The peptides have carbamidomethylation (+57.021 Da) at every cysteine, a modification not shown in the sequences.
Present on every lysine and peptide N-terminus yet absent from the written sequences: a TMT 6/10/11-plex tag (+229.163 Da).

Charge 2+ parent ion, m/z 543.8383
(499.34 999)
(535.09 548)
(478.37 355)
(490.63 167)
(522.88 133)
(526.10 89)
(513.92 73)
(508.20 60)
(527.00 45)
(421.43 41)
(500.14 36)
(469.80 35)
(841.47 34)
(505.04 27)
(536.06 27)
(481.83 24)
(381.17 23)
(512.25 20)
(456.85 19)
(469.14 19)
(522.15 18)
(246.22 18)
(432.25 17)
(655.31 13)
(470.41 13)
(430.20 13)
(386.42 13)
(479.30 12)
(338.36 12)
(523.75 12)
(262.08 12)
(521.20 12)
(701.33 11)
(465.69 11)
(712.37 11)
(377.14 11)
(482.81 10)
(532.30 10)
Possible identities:
1. RLRGEAR, good, 95%
Matched intensity: 54% | Bond coverage: 2 of 6 | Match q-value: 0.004 | Protein match: LEM domain-containing protein 2 (LEMD2, Q8NC56) | Residues: 37-43 | Protein's organism: Homo sapiens
Assigned peaks: b5++ = 421.43, b2 = 499.34, prec-H2O++ = 535.09, b5 = 841.47

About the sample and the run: Material from Homo sapiens was analysed. Cleaved with trypsin. How were the spectra acquired? On Orbitrap Fusion, using CID. Fragments were measured at unit resolution, so match them within 0.5 m/z.